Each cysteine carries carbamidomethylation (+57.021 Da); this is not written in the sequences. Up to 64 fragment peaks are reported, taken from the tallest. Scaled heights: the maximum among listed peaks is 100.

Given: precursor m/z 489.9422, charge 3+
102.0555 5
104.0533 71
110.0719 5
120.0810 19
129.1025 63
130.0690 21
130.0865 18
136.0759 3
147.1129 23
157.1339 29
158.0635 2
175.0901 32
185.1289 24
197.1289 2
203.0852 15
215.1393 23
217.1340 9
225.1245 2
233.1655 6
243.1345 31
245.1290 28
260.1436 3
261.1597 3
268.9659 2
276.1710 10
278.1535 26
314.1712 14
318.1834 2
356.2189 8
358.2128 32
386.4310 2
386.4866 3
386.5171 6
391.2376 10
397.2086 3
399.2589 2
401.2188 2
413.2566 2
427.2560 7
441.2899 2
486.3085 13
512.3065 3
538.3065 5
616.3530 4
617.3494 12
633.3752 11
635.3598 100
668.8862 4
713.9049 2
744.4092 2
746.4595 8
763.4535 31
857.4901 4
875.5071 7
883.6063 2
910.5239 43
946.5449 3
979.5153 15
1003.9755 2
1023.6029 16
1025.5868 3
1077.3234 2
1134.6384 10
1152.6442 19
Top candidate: MALELFKPFIMK - 0.50; alternatively MALELFKPFLMK - 0.50
The I/L forms fit the peaks equally well.
Assignments (best match):
mz,ion
147.1129,y1
278.1535,y2
391.2376,y3
538.3065,y4
635.3598,y5
318.1834,y5^2+
763.4535,y6
910.5239,y7
1023.6029,y8
512.3065,y8^2+
1152.6442,y9
633.3752,y10^2+
668.8862,y11^2+
203.0852,b2
129.1025,y1-H2O
130.0865,y1-NH3
260.1436,y2-H2O
1134.6384,y9-H2O
175.0901,a2
157.1339,internal AL-CO
185.1289,internal AL
215.1393,internal LE-CO
217.1340,internal PF-CO
225.1245,internal LE-H2O
233.1655,internal LF-CO
243.1345,internal LE
245.1290,internal PF
261.1597,internal LF
276.1710,internal FK
314.1712,internal ALE
356.2189,internal LEL
358.2128,internal PFI
427.2560,internal ALEL
486.3085,internal LFKP
102.0555,imm E
104.0533,imm M
120.0810,imm F

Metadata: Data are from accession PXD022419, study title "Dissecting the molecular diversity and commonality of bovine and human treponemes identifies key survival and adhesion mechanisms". Sample details: organism: Treponema phagedenis; material: cell pellet. Proteolysis: trypsin. Run on Q Exactive.